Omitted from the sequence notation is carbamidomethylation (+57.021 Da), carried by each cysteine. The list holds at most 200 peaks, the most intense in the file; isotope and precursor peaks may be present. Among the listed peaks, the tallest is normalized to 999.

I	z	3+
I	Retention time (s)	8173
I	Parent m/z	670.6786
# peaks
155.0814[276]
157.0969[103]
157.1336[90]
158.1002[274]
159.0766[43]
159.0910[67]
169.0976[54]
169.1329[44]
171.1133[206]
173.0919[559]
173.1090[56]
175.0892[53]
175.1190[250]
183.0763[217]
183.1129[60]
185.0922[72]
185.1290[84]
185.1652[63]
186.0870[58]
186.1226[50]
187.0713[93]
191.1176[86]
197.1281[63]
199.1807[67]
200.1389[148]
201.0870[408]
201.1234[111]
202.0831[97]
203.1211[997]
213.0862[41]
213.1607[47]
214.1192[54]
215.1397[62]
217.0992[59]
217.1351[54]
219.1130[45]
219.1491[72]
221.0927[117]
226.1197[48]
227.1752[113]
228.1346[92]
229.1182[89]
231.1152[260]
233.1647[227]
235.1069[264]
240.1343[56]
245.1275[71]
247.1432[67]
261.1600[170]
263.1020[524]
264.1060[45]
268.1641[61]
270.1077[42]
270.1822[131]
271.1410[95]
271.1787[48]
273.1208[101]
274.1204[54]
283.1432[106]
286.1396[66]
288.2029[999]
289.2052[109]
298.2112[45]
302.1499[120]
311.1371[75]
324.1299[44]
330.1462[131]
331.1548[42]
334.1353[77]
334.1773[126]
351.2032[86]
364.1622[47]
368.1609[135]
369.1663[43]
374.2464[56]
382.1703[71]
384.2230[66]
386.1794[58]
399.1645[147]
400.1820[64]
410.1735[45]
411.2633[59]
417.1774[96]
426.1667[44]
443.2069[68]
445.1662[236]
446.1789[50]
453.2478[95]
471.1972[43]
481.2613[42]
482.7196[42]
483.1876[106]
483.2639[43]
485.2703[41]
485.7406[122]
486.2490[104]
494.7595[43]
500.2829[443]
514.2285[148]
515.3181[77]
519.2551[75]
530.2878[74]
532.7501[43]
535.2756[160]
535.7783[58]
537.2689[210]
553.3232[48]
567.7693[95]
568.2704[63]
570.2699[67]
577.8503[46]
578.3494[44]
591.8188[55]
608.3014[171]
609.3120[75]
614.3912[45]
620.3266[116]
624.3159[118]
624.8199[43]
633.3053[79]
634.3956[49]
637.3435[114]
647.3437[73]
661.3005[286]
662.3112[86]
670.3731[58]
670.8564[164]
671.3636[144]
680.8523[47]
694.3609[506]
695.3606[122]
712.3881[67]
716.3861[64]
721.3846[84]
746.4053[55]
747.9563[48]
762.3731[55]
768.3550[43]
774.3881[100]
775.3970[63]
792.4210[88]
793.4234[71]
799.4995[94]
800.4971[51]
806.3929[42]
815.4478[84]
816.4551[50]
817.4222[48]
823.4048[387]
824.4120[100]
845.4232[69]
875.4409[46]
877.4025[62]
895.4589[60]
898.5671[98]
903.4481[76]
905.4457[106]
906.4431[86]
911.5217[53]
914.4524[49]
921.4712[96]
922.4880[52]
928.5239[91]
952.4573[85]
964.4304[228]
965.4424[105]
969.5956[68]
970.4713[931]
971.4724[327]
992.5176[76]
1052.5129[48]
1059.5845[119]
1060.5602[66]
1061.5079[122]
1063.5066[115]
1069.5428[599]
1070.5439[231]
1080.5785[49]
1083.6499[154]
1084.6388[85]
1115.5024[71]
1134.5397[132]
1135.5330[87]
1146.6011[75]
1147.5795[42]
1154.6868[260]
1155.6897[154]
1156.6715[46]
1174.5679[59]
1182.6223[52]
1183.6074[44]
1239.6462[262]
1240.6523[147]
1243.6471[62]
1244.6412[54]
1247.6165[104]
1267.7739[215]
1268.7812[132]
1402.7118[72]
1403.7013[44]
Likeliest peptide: LFGSVTNADIAEALAGQ(+0.98)GFK (very likely, 85%)
PTMs: deamidation on Q17 | Molecular formula: C90H140N22O30 | Theoretical neutral mass: 2009.0106 Da | Precursor error: +1.7 ppm | Matched intensity: 10% | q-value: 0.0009 | From protein: Large ribosomal subunit protein bL9 (rplI, Q1LLX1) | Position in protein: 89-108 | Protein's organism: Cupriavidus metallidurans | Neutral mass: 2009.014 Da
Assignments:
| m/z | ion |
|---|---|
| 694.3609 | y14-18^2 |
| 233.1647 | a2 |
| 537.2689 | y5 |
| 608.3014 | y6 |
| 261.1600 | b2 |
| 334.1773 | y3-17 |
| 905.4457 | b9 |
| 921.4712 | y9 |
| 792.4210 | y8 |
| 351.2032 | y3 |
| 906.4431 | b9 M+1 |
| 721.3846 | y7 |
| 903.4481 | y9-18 |
| 992.5176 | y10 |
| 1402.7118 | b14 |
| 793.4234 | y8 M+1 |
| 875.4409 | y18^2 |

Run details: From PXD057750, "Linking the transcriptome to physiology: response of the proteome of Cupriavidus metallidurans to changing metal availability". The sample under study is from Cupriavidus metallidurans CH34. Conditions of this sample: medium: Tris-buffered mineral salt medium with sodium gluconate. Peptides were generated by digestion with trypsin. The measurements used Orbitrap Exploris 480 as the mass spectrometer and HCD for fragmentation.